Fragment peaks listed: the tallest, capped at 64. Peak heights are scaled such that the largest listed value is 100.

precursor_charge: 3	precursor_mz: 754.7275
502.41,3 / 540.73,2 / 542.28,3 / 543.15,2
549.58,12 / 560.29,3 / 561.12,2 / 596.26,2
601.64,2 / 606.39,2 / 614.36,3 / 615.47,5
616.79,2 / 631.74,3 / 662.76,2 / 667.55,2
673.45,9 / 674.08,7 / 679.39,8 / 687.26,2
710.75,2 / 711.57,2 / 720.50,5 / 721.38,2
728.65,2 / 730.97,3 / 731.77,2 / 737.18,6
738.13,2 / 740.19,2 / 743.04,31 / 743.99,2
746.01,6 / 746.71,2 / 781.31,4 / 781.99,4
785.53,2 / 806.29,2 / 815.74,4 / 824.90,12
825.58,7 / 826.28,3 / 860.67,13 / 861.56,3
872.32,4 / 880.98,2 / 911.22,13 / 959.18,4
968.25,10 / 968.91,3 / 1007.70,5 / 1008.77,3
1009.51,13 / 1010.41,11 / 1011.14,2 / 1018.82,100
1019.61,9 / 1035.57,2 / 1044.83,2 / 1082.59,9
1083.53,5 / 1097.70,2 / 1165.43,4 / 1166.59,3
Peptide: LITNTASAEELPQSGLINGVGR, carrying a sodium ion in place of a proton (+21.982 Da) at an undetermined site
Reliability: 0.90
Protein: Laccase (M408DRAFT_327727, A0A0C3ASH0)
Residues: 188-209
Species: Serendipita vermifera
Ion assignments: y11^2 = 549.58, b6 = 614.36, y14^2 = 746.01, y15^2 = 781.31, y16^2 or b16^2 = 824.90, y17^2 = 860.67, y18^2 = 911.22, y19^2 = 968.25, y20-H2O^2 = 1009.51, y20^2 = 1018.82, b11 = 1165.43, b11 M+1 = 1166.59

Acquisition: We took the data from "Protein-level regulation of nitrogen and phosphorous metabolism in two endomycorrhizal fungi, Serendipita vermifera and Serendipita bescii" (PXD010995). This sample is of Serendipita vermifera MAFF 305830 origin. The study characterises how two endomycorrhizal Serendipitaceae fungi, Serendipita vermifera and Serendipita bescii, respond at the protein level to nitrogen or phosphorus starvation in vitro. Each fungus was grown in control, nitrogen-starved and phosphorus-starved conditions in biological triplicate, and the culture supernatant proteome was profiled, mostly with duplicate injections. The sample: method: 2D LC-MS/MS, LTQ Orbitrap. Digested with trypsin. Fragment m/z values are accurate only to about 0.5.